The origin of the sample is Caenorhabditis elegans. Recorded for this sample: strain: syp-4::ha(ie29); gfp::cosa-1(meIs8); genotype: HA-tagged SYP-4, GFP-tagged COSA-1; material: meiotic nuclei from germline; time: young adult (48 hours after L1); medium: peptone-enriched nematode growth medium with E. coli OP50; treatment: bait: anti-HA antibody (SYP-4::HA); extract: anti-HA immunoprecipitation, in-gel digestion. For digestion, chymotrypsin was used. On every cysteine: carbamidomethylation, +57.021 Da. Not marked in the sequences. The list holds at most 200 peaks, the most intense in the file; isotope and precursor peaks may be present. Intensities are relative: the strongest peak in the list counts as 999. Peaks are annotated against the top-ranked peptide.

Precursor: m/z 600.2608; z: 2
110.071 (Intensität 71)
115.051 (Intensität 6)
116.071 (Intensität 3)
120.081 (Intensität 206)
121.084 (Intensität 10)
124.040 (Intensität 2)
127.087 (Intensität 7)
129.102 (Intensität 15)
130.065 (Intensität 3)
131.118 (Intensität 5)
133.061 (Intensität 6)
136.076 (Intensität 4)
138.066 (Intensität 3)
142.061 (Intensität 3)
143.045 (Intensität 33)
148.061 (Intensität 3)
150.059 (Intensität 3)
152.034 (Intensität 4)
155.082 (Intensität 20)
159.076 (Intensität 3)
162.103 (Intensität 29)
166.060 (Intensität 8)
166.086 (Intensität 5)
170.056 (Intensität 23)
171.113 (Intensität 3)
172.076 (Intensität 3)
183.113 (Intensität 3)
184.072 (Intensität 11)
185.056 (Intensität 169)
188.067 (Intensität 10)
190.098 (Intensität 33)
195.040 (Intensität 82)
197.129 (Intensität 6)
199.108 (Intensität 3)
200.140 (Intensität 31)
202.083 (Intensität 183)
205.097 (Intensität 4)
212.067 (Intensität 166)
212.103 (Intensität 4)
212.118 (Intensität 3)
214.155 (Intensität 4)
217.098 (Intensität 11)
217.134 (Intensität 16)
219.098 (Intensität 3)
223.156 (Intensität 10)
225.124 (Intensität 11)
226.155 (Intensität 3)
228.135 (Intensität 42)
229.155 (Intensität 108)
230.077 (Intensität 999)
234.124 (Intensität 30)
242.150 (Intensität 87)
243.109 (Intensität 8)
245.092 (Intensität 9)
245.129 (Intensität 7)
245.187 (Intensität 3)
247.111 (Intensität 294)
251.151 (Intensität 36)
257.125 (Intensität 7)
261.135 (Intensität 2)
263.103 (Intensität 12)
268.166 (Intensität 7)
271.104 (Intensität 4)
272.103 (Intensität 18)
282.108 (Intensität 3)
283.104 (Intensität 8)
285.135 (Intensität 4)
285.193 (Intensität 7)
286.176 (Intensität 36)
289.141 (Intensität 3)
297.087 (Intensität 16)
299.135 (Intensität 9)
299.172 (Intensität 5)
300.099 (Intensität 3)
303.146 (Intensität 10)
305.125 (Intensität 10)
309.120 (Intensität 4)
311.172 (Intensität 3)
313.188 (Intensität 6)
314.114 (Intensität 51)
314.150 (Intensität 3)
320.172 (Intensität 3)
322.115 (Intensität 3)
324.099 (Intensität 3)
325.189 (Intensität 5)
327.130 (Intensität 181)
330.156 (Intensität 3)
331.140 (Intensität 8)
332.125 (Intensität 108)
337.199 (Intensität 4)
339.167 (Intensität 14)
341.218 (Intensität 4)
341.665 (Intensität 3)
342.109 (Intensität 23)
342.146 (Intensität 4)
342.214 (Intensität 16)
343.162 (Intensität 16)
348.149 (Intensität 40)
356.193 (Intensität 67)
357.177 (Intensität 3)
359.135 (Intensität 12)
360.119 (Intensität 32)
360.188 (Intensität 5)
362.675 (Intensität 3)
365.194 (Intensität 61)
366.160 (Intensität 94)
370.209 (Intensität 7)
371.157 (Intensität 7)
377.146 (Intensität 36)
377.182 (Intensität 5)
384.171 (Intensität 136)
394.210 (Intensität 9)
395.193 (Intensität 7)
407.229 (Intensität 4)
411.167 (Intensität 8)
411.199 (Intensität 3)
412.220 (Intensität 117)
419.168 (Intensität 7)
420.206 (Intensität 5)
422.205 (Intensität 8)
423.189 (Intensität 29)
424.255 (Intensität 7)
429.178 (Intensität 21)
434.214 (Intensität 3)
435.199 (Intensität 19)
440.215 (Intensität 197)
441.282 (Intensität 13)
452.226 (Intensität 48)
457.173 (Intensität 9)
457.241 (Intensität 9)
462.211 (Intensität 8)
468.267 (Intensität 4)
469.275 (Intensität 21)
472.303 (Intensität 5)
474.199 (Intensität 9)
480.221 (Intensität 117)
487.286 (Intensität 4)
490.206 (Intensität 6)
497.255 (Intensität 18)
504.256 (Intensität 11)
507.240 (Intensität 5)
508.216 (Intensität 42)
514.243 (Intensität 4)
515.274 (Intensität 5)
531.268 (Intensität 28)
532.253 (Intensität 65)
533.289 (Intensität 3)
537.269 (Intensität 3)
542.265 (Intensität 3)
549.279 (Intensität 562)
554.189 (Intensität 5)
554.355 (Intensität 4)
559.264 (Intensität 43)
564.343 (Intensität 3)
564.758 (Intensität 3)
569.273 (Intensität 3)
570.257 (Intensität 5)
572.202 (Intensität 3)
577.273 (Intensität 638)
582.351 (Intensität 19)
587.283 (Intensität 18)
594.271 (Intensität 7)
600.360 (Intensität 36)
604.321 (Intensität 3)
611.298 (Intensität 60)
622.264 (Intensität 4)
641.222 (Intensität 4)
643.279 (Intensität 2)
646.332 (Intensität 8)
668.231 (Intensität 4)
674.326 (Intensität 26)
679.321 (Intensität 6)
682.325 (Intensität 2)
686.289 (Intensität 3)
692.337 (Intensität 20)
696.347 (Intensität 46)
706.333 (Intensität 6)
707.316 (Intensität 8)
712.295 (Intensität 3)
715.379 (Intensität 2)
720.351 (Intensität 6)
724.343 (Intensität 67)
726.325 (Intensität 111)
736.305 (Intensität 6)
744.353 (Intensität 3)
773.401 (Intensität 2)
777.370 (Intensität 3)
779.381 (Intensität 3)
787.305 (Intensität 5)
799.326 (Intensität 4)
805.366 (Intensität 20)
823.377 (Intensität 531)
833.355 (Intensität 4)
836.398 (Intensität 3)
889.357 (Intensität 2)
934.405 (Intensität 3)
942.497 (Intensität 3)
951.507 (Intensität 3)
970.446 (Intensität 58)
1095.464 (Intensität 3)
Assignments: 150.059 = y1 +M | 247.111 = y2 +P | 384.171 = y3 +H | 497.255 = y4 +L | 611.298 = y5 +N | 726.325 = y6 +D | 823.377 = y7 +P | 970.446 = y8 +F | 230.077 = b2 +DN | 377.146 = b3 +F | 474.199 = b4 +P | 366.160 = y3-18 | 594.271 = y5-17 | 805.366 = y7-18 | 212.067 = b2-18 | 359.135 = b3-18 | 360.119 = b3-17 | 457.173 = b4-17 | 572.202 = b5-17 | 799.326 = b7-17 | 202.083 = a2 | 200.140 = int(NL-28) | 217.134 = int(FP-28) | 223.156 = int(LH-28) | 228.135 = int(NL) | 245.129 = int(FP) | 251.151 = int(LH) | 327.130 = int(PDN) | 343.162 = int(DNL) | 365.194 = int(NLH) | 440.215 = int(PDNL) | 480.221 = int(DNLH) | 577.273 = int(PDNLH) | 674.326 = int(PDNLHP) | 110.071 = Imm-H | 120.081 = Imm-F | 121.084 = Imm-F M+1
Leading candidate: DNFPDNLHPM [almost certain, 99%]
Modifications: none
Molecular formula: C52H74N14O17S
Calculated mass: 1198.5077 Da
Mass error: -0.6 ppm
From protein: Probable citrate synthase, mitochondrial (cts-1, P34575)
Protein positions: 158-167
Observed mass: 1198.507 Da
Cleavage: one end was not made by the enzyme